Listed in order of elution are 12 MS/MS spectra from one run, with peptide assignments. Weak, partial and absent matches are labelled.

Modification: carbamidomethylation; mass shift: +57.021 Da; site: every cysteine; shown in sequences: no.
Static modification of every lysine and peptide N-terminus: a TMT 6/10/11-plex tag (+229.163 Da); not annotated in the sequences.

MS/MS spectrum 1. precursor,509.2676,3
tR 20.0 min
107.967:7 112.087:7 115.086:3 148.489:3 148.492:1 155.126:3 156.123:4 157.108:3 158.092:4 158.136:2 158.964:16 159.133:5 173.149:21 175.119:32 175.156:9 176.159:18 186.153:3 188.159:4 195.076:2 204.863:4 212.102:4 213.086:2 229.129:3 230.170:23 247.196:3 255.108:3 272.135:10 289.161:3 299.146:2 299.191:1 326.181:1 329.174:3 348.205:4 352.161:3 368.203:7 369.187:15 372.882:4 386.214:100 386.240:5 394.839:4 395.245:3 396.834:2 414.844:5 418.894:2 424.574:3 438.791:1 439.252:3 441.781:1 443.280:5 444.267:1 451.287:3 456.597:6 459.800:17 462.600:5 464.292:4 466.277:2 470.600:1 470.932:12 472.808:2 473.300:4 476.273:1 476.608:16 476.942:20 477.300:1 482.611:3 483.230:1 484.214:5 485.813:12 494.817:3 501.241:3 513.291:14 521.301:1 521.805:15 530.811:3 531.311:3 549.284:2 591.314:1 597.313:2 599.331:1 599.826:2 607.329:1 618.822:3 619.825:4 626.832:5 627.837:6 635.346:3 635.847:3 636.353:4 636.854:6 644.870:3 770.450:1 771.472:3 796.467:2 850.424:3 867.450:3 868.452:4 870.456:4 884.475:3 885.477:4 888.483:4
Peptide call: S(ph)KDRDPNR [0.99]
Theoretical neutral mass: 1524.7816 Da
Share of listed intensity explained: 46%
Protein: RNA-binding protein 27 (RBM27, Q9P2N5)
Location: 187-194
Organism: Homo sapiens
Measured neutral mass: 1524.781 Da
Labelled peaks: y1 175.119, y2 289.161, y3 386.214, y4 501.241, y5²⁺ 329.174, y1-H2O 157.108, y1-NH3 158.092, y2-NH3 272.135, y3-H2O 368.203, y3-NH3 369.187, y4-H2O 483.230, y4-NH3 484.214, b3-H3PO4 771.472, b3-H3PO4²⁺ 386.240, b4-H3PO4²⁺ 464.292, b5-H3PO4²⁺ 521.805, p-H3PO4³⁺ 476.608, immonium R-NH3 112.087, tag ion 230.170, p-H3PO4³⁺ 13C 476.942

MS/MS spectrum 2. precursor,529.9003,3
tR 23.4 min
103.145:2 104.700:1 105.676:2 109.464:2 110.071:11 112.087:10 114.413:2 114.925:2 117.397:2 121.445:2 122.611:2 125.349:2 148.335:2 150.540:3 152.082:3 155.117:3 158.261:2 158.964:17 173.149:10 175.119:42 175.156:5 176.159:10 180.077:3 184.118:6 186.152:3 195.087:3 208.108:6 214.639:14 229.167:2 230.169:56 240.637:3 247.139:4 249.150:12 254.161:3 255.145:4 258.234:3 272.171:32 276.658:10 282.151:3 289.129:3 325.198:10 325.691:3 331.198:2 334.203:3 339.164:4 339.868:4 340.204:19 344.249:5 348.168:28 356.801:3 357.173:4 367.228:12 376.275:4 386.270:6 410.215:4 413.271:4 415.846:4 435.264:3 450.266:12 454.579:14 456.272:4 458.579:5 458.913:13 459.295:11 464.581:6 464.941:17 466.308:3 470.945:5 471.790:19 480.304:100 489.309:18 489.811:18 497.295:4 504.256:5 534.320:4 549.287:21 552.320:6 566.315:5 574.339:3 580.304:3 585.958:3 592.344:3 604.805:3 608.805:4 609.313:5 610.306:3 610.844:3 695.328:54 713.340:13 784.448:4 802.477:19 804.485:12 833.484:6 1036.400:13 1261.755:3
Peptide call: HGSSDIS(ph)S(ph)PRR [0.90]
Theoretical neutral mass: 1586.6806 Da
Share of listed intensity explained: 31%
Protein: BUD13 homolog (BUD13, Q9BRD0)
Location: 233-243
Organism: Homo sapiens
Measured neutral mass: 1586.679 Da
Labelled peaks: y1 175.119, y3²⁺ 214.639, b1 367.228, b1²⁺ 184.118, b5 713.340, b5²⁺ 357.173, y4-H3PO4 497.295, y4-H3PO4²⁺ 249.150, b3-H2O²⁺ 247.139, b4-H2O 580.304, b5-H2O 695.328, b5-H2O²⁺ 348.168, immonium H 110.071, immonium R-NH3 112.087, tag ion 230.169

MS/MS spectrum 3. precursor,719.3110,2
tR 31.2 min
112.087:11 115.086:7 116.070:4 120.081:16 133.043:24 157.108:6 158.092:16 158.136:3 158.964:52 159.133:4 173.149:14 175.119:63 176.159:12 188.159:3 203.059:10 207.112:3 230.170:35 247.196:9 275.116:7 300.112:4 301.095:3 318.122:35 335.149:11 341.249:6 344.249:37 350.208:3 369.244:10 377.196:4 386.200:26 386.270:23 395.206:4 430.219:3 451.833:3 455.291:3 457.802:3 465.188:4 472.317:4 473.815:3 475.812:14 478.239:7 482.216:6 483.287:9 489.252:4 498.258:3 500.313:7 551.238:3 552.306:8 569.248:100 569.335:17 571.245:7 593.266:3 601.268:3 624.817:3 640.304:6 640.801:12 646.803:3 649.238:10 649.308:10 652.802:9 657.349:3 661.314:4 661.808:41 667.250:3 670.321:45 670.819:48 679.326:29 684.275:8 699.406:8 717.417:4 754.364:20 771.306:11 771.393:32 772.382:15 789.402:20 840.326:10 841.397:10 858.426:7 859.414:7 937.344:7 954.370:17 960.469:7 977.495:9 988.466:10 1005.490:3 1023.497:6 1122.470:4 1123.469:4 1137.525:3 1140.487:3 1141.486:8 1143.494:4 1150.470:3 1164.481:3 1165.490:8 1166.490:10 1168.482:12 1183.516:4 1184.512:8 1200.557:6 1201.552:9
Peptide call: RNS(ph)SDSFCR [0.98]
Theoretical neutral mass: 1436.6071 Da
Share of listed intensity explained: 50%
Protein: Tetratricopeptide repeat protein 14 (TTC14, Q96N46)
Location: 627-635
Organism: Homo sapiens
Measured neutral mass: 1436.607 Da
Labelled peaks: y1 175.119, y2 335.149, y3 482.216, y4 569.248, y5 684.275, y6 771.306, b1 386.270, b2 500.313, y1-H2O 157.108, y1-NH3 158.092, y2-NH3 318.122, y3-NH3 465.188, y4-H2O 551.238, y5-NH3 667.250, y7-H3PO4 840.326, y8-H3PO4 954.370, b2-NH3 483.287, b3-H3PO4 569.335, b5-H3PO4 771.393, b5-H3PO4²⁺ 386.200, b6-H3PO4 858.426, b7-H3PO4 1005.490, a2 472.317, p-H3PO4²⁺ 670.321, immonium R-NH3 112.087, immonium F 120.081, immonium C(cam) 133.043, tag ion 230.170, p-H3PO4²⁺ 13C 670.819

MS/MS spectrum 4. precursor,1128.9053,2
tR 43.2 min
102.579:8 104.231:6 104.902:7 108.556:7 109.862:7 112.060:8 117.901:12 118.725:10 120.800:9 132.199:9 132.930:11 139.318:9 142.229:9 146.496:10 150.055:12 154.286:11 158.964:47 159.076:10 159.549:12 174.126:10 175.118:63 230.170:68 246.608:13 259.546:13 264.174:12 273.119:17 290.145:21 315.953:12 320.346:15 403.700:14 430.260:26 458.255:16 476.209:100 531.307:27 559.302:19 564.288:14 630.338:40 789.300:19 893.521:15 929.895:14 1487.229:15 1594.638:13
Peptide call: NNTAAET(ph)EDDES(ph)DGEDR [0.90]
Theoretical neutral mass: 2255.7943 Da
Share of listed intensity explained: 53%
Protein: Nipped-B-like protein (NIPBL, Q6KC79)
Location: 2661-2677
Organism: Homo sapiens
Measured neutral mass: 2255.796 Da
Labelled peaks: y1 175.118, y2 290.145, y4 476.209, b2 458.255, b3 559.302, b4 630.338, y2-NH3 273.119, y7-H3PO4 789.300, a2 430.260, a3 531.307, tag ion 230.170

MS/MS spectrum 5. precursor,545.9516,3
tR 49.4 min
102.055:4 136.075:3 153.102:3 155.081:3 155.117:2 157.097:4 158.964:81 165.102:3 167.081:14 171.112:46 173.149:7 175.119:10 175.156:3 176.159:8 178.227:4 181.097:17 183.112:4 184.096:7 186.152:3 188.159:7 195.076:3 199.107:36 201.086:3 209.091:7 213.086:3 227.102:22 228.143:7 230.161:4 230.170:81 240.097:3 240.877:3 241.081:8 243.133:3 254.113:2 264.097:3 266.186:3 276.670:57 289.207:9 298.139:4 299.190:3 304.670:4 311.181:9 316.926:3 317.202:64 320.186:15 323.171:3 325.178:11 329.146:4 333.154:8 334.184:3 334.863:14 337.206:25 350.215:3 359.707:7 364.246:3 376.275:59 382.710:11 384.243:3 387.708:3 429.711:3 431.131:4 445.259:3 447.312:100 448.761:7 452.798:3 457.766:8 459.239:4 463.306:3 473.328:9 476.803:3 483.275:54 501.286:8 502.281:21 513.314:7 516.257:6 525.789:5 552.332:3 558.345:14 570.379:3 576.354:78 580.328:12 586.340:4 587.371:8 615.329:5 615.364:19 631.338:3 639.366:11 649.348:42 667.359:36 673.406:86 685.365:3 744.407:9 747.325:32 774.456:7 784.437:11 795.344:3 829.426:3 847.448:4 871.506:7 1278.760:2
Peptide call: SPSPS(ph)PTPEAK [0.55]; SPS(ph)PSPTPEAK [0.40]
Protein: SWI/SNF complex subunit SMARCC2 (SMARCC2, Q8TAQ2)
Location: 302-312
Organism: Homo sapiens
Measured neutral mass: 1634.833 Da
Labelled peaks for the leading candidate: y1 376.275, y2 447.312, y3 576.354, y4 673.406, y4²⁺ 337.206, y5 774.456, y6 871.506, b1 317.202, b3 501.286, y3-H2O 558.345, b3-H2O 483.275, b4-H2O 580.328, b5-H3PO4 667.359, b5-H2O 747.325, a1 289.207, int(PT-CO) 171.112, int(PT-H2O) 181.097, int(PT) 199.107, int(EA) 201.086, int(PE-H2O) 209.091, int(PE) 227.102, int(PEA) 298.139, immonium E 102.055, tag ion 230.170

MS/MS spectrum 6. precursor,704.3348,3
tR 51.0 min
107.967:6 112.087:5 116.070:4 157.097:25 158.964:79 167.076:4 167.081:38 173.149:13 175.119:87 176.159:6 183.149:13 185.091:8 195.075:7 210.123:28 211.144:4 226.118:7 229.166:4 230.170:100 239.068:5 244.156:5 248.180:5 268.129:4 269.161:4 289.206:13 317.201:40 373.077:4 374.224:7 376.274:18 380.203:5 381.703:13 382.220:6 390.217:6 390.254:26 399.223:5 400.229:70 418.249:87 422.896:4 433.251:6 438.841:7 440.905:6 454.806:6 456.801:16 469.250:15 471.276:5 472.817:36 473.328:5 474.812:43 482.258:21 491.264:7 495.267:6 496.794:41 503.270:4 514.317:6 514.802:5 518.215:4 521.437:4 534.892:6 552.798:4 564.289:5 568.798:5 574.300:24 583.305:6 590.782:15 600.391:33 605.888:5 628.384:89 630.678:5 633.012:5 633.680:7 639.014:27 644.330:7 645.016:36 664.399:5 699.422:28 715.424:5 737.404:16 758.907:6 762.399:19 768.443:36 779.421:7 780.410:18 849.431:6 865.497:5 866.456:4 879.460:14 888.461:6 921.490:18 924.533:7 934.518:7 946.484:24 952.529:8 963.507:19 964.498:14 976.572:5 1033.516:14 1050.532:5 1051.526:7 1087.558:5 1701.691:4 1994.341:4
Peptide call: STPLAS(ph)PSPSPGRS(ph)PQR [0.65]; STPLAS(ph)PSPS(ph)PGRSPQR [0.30]
Protein: Protein ELYS (AHCTF1, Q8WYP5)
Location: 1209-1225
Organism: Homo sapiens
Measured neutral mass: 2109.983 Da
Labelled peaks for the leading candidate: y1 175.119, y3 400.229, b1 317.201, b2 418.249, b4 628.384, b5 699.422, y3-H2O 382.220, y4-H3PO4 469.250, y7-H3PO4 779.421, y7-H3PO4²⁺ 390.217, y8-H3PO4 866.456, y9-H3PO4 963.507, y9-H3PO4²⁺ 482.258, y10-H3PO4 1050.532, y11-H3PO4²⁺ 574.300, b6-H3PO4 768.443, b7-H3PO4 865.497, b8-H3PO4 952.529, a1 289.206, a2 390.254, a4 600.391, int(PSPGR) 495.267, immonium R-NH3 112.087, tag ion 230.170

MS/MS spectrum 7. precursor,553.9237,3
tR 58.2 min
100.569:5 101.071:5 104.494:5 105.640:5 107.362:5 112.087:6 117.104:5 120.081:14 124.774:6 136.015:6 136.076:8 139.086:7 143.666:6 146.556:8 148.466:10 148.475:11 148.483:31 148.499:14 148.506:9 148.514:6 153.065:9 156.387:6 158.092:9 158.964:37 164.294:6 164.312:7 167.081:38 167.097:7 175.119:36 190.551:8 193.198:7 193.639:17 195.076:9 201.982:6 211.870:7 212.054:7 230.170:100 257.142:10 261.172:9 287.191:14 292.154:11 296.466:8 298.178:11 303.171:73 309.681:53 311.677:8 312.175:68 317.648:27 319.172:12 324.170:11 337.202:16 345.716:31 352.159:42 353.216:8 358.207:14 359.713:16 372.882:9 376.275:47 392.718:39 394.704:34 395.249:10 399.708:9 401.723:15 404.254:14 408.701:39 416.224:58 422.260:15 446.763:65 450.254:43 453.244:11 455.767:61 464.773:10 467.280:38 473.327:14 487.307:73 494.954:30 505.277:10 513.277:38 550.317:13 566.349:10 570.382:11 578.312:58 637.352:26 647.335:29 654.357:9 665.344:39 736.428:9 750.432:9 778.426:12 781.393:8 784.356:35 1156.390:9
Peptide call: GYQSLSDS(ph)PPGSR [0.90]; GYQSLS(ph)DSPPGSR [0.05]
Theoretical neutral mass: 1658.7504 Da
Share of listed intensity explained: 30%
Protein: Semaphorin-4B (SEMA4B, Q9NPR2)
Location: 786-798
Organism: Homo sapiens
Measured neutral mass: 1658.749 Da
Labelled peaks for the leading candidate: y1 175.119, y3 319.172, y4 416.224, y5 513.277, y5²⁺ 257.142, b1 287.191, b2 450.254, b3 578.312, b4 665.344, b5 778.426, y1-NH3 158.092, y8-H3PO4 784.356, b4-H2O 647.335, a2 422.260, a3 550.317, a4 637.352, a5 750.432, immonium Q 101.071, immonium R-NH3 112.087, immonium Y 136.076, tag ion 230.170

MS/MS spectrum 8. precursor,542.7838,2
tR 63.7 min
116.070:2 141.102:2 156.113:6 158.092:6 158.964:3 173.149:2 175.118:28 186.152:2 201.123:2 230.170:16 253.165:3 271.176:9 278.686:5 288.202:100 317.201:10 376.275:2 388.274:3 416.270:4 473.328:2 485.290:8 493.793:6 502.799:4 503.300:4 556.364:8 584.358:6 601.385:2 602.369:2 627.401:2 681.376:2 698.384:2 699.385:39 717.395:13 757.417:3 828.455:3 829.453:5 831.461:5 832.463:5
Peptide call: SVS(ph)VDIR [0.99]
Theoretical neutral mass: 1083.5528 Da
Share of listed intensity explained: 73%
Protein: Ankyrin repeat domain-containing protein 11 (ANKRD11, Q6UB99)
Location: 1790-1796
Organism: Homo sapiens
Measured neutral mass: 1083.553 Da
Labelled peaks: y1 175.118, y2 288.202, b1 317.201, b2 416.270, y1-NH3 158.092, y2-NH3 271.176, b3-H3PO4 485.290, b4-H3PO4 584.358, b5-H3PO4 699.385, a2 388.274, p-H3PO4²⁺ 493.793, tag ion 230.170

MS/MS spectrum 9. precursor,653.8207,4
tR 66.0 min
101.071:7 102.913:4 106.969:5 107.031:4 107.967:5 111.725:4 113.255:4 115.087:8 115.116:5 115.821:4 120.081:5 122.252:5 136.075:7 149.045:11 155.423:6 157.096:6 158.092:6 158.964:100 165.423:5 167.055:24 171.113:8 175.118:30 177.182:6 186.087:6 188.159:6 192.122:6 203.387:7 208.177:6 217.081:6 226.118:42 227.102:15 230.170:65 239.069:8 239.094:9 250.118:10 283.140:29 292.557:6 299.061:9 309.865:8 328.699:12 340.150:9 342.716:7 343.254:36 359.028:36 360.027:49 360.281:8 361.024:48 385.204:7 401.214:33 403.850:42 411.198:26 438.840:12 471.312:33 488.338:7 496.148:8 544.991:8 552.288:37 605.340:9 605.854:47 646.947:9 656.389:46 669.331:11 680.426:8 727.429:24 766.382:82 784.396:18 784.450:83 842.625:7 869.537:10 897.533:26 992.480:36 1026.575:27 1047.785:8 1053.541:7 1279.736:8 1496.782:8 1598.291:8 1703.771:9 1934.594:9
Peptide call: LQQGAGLES(ph)PQGQPEPGAASPQR [0.70]; LQQGAGLESPQGQPEPGAAS(ph)PQR [0.15]
Protein: Coiled-coil domain-containing protein 86 (CCDC86, Q9H6F5)
Location: 72-94
Organism: Homo sapiens
Measured neutral mass: 2611.254 Da
Labelled peaks for the leading candidate: y1 175.118, b1 343.254, b2 471.312, b4 656.389, b5 727.429, b6 784.450, b7 897.533, b8 1026.575, y1-NH3 158.092, y7-NH3 669.331, y8-NH3 766.382, y10-NH3 992.480, a7 869.537, int(GAG) 186.087, int(PGA) 226.118, int(PQG) 283.140, int(PQGQ) 411.198, immonium Q 101.071, tag ion 230.170

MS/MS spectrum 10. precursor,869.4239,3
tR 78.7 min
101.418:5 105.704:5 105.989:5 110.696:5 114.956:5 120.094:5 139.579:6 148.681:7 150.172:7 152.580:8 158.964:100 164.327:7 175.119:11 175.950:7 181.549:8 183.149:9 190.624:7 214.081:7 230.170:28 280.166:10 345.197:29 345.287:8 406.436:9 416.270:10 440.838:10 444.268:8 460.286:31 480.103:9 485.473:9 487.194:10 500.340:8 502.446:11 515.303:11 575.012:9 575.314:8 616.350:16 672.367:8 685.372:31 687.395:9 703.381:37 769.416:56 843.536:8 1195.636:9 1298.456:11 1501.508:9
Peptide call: DVATSPIS(ph)PTENNTTPPDALTR [0.50]; DVATSPISPTENNTT(ph)PPDALTR [0.30]; DVATSPISPTENNT(ph)TPPDALTR [0.05]; something else [0.15]
Protein: Serine/threonine-protein kinase PAK 1 (PAK1, Q13153)
Location: 216-237
Organism: Homo sapiens
Measured neutral mass: 2605.250 Da
Labelled peaks for the leading candidate: y1 175.119, y4 460.286, y5 575.314, y6 672.367, y7 769.416, b1 345.197, b2 444.268, b3 515.303, b4 616.350, b5 703.381, b5-H2O 685.372, a2 416.270, tag ion 230.170

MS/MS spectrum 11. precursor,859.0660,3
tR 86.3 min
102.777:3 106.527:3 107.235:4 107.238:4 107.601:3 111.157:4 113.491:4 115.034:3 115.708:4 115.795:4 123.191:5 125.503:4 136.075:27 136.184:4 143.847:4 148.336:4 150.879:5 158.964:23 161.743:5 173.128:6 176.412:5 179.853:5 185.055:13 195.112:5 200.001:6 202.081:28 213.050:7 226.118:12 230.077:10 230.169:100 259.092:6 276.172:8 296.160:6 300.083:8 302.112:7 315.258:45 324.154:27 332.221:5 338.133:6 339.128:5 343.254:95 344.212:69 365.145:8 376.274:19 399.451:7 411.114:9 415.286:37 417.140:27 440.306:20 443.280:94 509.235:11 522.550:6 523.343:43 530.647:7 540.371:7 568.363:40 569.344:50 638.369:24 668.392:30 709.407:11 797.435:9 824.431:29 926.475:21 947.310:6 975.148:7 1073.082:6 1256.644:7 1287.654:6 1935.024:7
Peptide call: NVPQEES(ph)LEDSDVDADFK [0.85]; NVPQEESLEDS(ph)DVDADFK [0.15]
Theoretical neutral mass: 2574.1780 Da
Share of listed intensity explained: 42%
Protein: Importin subunit alpha-4 (KPNA3, O00505)
Location: 50-67
Organism: Homo sapiens
Measured neutral mass: 2574.176 Da
Labelled peaks for the leading candidate: y1 376.274, y2 523.343, y3 638.369, y4 709.407, y5 824.431, b1 344.212, b2 443.280, b4 668.392, b5 797.435, b6 926.475, a2 415.286, tag ion 230.169

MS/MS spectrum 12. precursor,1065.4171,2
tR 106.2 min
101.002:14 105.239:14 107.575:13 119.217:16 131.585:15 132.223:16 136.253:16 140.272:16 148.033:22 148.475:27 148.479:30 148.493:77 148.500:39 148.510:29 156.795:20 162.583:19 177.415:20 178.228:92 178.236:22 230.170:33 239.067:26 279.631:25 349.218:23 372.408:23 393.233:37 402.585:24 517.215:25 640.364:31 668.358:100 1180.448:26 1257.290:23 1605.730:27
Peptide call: YFQISQDEDES(ph)ESED [0.20]; YFQIS(ph)QDEDESESED [0.20]; YFQISQDEDESES(ph)ED [0.20]; something else [0.40]
Measured neutral mass: 2128.820 Da
Labelled peaks for the leading candidate: b1 393.233, b3 668.358, a3 640.364, tag ion 230.170

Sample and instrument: The sample comes from Homo sapiens. Recorded for this sample: material: EBV-immortalized B cells (peripheral blood and tumor-associated); extract: TiO2 phosphopeptide enrichment; fraction: 9. Proteins were cut into peptides with trypsin. Instrument: Orbitrap Fusion Lumos (fragmentation by HCD).